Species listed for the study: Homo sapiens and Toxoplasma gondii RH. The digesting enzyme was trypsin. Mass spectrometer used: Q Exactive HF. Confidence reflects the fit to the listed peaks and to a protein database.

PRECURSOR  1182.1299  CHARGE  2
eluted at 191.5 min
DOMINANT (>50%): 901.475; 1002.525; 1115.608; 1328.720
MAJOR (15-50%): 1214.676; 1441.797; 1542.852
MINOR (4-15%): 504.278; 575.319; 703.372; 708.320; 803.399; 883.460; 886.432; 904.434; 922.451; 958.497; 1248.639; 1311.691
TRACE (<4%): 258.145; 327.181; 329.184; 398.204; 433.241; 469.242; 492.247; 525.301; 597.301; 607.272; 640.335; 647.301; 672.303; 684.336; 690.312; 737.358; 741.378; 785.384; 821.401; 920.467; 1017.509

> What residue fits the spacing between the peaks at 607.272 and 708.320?
Peak-to-peak difference 101.048; matches threonine (T), residue mass 101.048.

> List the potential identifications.
SAVAYDTLTLNVLTPTQAAQSAK, probability 99%

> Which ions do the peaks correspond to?
| m/z | ion |
|---|---|
| 433.241 | y4 |
| 504.278 | y5 |
| 575.319 | y6 |
| 703.372 | y7 |
| 901.475 | y9 |
| 1002.525 | y10 |
| 1115.608 | y11 |
| 1214.676 | y12 |
| 1328.720 | y13 |
| 1441.797 | y14 |
| 1542.852 | y15 |
| 258.145 | b3 |
| 329.184 | b4 |
| 492.247 | b5 |
| 607.272 | b6 |
| 708.320 | b7 |
| 821.401 | b8 |
| 922.451 | b9 |
| 1248.639 | b12 |
| 883.460 | y9-H2O |
| 1311.691 | y13-NH3 |
| 690.312 | b7-H2O |
| 803.399 | b8-H2O |
| 904.434 | b9-H2O |
| 398.204 | int PTQA |
| 469.242 | int PTQAA |
| 597.301 | int PTQAAQ |

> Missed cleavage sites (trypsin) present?
Missed sites: 0.

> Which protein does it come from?
ATP synthase subunit gamma, mitochondrial (BN1205_023860, B9PGP4, Toxoplasma gondii), residues 204 to 226.

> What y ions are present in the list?
y4, y5, y6, y7, y9, y10, y11, y12, y13, y14 and y15.

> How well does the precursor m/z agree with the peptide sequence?
The calculated value is m/z 1182.1263, and the resulting error is +3.1 ppm.